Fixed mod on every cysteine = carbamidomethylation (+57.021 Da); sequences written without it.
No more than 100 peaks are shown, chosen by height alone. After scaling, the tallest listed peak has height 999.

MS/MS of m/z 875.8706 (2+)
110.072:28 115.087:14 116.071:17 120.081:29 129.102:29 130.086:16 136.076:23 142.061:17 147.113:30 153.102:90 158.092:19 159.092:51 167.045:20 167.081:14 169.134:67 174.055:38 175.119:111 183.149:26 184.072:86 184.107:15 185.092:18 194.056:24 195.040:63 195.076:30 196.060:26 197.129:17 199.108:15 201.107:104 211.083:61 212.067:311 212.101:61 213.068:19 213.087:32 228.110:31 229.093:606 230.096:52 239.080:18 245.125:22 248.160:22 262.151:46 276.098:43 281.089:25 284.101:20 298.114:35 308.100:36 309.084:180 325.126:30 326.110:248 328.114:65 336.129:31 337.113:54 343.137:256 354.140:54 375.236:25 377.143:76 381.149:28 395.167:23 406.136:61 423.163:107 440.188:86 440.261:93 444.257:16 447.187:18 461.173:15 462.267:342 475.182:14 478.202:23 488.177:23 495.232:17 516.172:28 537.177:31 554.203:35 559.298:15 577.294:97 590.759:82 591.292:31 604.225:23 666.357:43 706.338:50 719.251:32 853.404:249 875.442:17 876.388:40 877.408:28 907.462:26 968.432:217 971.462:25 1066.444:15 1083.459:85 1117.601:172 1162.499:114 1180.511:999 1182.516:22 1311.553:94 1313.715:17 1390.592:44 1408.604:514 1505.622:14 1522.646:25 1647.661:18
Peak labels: 175.119 is y1 | 262.151 is y2 | 375.236 is y3 | 462.267 is y4 | 577.294 is y5 | 706.338 is y6 | 853.404 is y7 | 968.432 is y8 | 1083.459 is y9 | 1180.511 is y10 | 590.759 is y10++ | 1311.553 is y11 | 1408.604 is y12 | 1522.646 is y13 | 229.093 is b2 | 343.137 is b3 | 440.188 is b4 | 158.092 is y1-NH3 | 245.125 is y2-NH3 | 444.257 is y4-H2O | 1162.499 is y10-H2O | 1390.592 is y12-H2O | 1505.622 is y13-NH3 | 211.083 is b2-H2O | 212.067 is b2-NH3 | 325.126 is b3-H2O | 326.110 is b3-NH3 | 423.163 is b4-NH3 | 554.203 is b5-NH3 | 184.107 is NP-CO internal | 185.092 is PD-CO internal | 212.101 is NP internal | 213.087 is PD internal | 328.114 is PDD internal | 475.182 is PDDF internal | 604.225 is PDDFE internal | 719.251 is PDDFED internal | 120.081 is imm. F | 213.068 is b2-NH3 13C | 230.096 is b2 13C
Proposed sequence: NNNPMPDDFEDSLSR, 0.99
Calculated mass: 1749.7264 Da; Precursor error: +0.1 ppm; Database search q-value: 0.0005; Order not shown by the fragments: none

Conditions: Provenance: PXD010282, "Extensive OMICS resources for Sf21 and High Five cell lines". Species in the dataset: Spodoptera frugiperda and Trichoplusia ni. Conditions of this sample: strain: Sf21; material: cells; extract: tryptic peptides, high pH reversed-phase prefractionated; method: MaxQuant Andromeda peak list, HCD FTMS. enzyme=trypsin. Multiply charged fragments may be listed at their singly charged m/z, since the data were charge-deconvoluted.